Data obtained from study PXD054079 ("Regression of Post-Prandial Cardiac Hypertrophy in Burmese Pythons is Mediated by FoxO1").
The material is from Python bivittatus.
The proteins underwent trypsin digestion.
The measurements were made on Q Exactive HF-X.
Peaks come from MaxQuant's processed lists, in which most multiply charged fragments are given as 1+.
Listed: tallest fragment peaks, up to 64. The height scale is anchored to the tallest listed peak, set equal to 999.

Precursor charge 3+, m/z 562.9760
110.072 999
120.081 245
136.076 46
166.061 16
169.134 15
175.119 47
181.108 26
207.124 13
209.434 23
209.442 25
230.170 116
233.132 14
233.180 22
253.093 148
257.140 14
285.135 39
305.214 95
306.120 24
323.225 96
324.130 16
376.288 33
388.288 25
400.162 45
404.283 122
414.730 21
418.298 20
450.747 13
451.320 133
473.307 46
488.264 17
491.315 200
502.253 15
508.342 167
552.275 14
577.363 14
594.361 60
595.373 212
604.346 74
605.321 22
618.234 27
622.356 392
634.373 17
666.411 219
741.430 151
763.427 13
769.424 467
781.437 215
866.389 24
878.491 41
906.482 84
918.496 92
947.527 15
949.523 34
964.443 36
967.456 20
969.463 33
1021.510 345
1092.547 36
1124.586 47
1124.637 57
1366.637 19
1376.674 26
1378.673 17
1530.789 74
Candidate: [TMTpro]-VSMFHDASGK[TMTpro] [near certain]
Calculated mass: 1685.9056 Da
Error: +0.3 ppm
Bonds covered: 9 of 9
Source protein: Myotilin isoform X1 (MYOT, A0A9F2NW81)
Observed mass: 1685.906 Da
Residues the ladder does not order: none
Peak annotations:
* 451.32 = y1
* 508.34 = y2
* 595.37 = y3
* 666.41 = y4
* 781.44 = y5
* 918.50 = y6
* 404.28 = b1
* 491.32 = b2
* 622.36 = b3
* 769.42 = b4
* 906.48 = b5
* 1021.51 = b6
* 1092.55 = b7
* 577.36 = y3-H2O
* 763.43 = y5-H2O
* 450.75 = y6-H2O²⁺
* 473.31 = b2-H2O
* 604.35 = b3-H2O
* 502.25 = b6-H2O²⁺
* 376.29 = a1
* 594.36 = a3
* 741.43 = a4
* 878.49 = a5
* 253.09 = internal HD
* 257.14 = internal FH-CO
* 285.14 = internal FH
* 324.13 = internal HDA
* 400.16 = internal FHD
* 110.07 = immonium H
* 120.08 = immonium F
* 305.21 = whole tag